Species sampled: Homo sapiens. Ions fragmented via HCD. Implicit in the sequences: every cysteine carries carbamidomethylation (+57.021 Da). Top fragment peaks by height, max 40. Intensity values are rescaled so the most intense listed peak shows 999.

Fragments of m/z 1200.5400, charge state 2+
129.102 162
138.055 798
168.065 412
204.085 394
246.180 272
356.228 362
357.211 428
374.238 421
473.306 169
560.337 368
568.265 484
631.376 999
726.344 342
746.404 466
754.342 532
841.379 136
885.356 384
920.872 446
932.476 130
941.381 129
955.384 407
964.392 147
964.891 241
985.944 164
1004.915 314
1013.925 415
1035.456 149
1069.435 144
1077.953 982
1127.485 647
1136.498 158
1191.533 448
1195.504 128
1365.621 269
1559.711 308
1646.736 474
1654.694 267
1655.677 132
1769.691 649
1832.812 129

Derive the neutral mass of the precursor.
2399.065 Da, calculated as (m/z − 1.00728) × 2.

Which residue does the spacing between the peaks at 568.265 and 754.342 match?
A gap of 186.077 fits tryptophan (W), residue mass 186.079.

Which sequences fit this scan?
KACAHWSGHCCLWDASVQVK
Estimated confidence: 99%

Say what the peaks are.
y6 at 631.376, b18^2 at 1077.953, b14 at 1769.691, b19^2 at 1127.485, b6 at 754.342, b5 at 568.265, y14 at 1646.736, y7 at 746.404, parent-H2O^2 at 1191.533, b15^2 at 920.872, y3-NH3 at 357.211, y3 at 374.238, b17^2 at 1013.925, b16-H2O^2 at 955.384, b14^2 at 885.356, y5 at 560.337, y3-H2O at 356.228, a6 at 726.344, b17-H2O^2 at 1004.915, y13 at 1559.711, y2 at 246.180, y11 at 1365.621, b13 at 1654.694, b16^2 isotope at 964.891, y4 at 473.306, y1-H2O at 129.102, y19^2 at 1136.498, b9 at 1035.456, b16^2 at 964.392, b18-NH3^2 at 1069.435, b7 at 841.379, y8 at 932.476, y15 at 1832.812

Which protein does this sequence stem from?
Uromodulin (UMOD, P07911), residues 246 to 265.